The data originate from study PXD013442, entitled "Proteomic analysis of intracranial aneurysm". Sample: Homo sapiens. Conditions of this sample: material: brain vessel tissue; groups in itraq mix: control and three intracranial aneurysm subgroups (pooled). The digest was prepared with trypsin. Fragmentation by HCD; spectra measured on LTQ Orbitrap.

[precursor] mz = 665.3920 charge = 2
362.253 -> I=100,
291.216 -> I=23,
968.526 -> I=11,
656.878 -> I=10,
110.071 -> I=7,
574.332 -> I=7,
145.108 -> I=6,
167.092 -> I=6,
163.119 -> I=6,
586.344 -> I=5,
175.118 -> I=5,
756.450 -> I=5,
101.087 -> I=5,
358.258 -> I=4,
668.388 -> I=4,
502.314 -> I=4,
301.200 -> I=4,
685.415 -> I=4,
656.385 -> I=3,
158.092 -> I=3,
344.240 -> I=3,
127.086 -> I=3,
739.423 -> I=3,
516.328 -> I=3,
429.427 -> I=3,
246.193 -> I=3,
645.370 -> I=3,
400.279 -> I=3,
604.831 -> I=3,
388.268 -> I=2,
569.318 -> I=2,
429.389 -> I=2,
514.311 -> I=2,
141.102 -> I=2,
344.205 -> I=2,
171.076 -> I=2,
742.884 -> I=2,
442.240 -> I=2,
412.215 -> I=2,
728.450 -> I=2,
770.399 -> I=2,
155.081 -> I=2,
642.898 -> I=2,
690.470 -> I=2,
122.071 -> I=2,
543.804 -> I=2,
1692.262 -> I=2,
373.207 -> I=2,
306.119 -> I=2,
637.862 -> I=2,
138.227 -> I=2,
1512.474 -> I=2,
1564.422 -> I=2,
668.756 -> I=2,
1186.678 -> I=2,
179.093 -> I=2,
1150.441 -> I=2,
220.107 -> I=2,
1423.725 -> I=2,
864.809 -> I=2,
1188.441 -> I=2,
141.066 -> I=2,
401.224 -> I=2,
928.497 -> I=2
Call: (+144.10)-VRGEVAPDAK(+144.10)
Conf.: 99%
Other contenders: none in contention
Calculated monoisotopic mass: 1328.7656 Da | Precursor error: +2.9 ppm | Cleavages seen: 7 of 9 | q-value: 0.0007 | Source protein: Galectin-1 (LGALS1, P09382) | Residues the ladder does not order: G3-E4, P7-D8
Labelled peaks:
y1	291.216
y2	362.253
y4	574.332
y5	645.370
y9^2	543.804
b2	400.279
b4	586.344
b5	685.415
b6	756.450
b8	968.526
y2-18	344.240
b4-17	569.318
b5-17	668.388
b6-17	739.423
a6	728.450
parent-18^2	656.385
parent-17^2	656.878
int. RGEV	442.240
tag ion	145.108